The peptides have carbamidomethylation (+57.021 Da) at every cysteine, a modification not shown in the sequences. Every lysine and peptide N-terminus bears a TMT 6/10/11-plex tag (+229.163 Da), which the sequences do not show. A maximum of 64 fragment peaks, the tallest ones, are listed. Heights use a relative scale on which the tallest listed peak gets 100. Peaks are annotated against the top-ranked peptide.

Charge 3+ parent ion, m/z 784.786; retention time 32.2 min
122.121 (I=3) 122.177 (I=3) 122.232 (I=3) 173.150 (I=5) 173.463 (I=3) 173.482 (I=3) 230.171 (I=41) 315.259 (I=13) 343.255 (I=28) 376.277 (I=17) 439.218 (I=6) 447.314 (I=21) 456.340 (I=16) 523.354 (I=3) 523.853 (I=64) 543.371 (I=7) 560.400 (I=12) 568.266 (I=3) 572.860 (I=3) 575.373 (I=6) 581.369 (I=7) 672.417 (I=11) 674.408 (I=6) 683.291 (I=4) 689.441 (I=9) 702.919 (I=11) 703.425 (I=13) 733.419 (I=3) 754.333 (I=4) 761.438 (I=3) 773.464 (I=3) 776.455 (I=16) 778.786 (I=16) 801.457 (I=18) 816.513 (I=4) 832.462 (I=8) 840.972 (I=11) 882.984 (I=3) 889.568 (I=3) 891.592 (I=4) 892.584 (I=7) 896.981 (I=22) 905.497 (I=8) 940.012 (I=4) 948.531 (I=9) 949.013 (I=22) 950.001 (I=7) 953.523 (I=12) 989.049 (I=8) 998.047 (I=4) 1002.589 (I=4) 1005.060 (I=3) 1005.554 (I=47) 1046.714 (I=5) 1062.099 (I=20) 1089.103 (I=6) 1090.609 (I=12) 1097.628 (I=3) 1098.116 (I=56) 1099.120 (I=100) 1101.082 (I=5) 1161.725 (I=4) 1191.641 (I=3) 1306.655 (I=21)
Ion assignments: 230.171 is intact tag; 315.259 is a(1); 343.255 is b(1); 376.277 is y(1); 447.314 is y(2); 456.340 is b(2); 523.853 is y(5)²⁺; 543.371 is b(3); 560.400 is y(3); 572.860 is y(6)-NH3²⁺; 581.369 is y(6)²⁺; 672.417 is b(4); 674.408 is y(7)²⁺; 689.441 is y(4); 702.919 is y(8)²⁺; 703.425 is y(8)²⁺ 13C; 773.464 is a(5); 776.455 is y(9)²⁺; 778.786 is parent-H2O³⁺; 801.457 is b(5); 832.462 is b(10)²⁺; 840.972 is y(10)²⁺; 896.981 is b(11)²⁺; 905.497 is y(11)²⁺; 940.012 is y(12)-H2O²⁺; 948.531 is b(6); 949.013 is y(12)²⁺; 953.523 is b(12)²⁺; 989.049 is b(13)²⁺; 1005.554 is b(7); 1161.725 is y(6); 1191.641 is b(8); 1306.655 is b(9)
Peptide candidates:
- ILSEEFGWDKEIAK: 99%
PTMs: only the fixed ones | Matched intensity: 63% | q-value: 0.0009 | Neutral mass: 2351.336 Da

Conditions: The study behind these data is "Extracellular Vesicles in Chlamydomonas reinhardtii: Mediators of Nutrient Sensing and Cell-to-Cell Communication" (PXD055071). Sample: Chlamydomonas reinhardtii. The sample: material: extracellular vesicles from culture medium. Digestion enzyme: trypsin. Data were collected with HCD fragmentation on Orbitrap Fusion.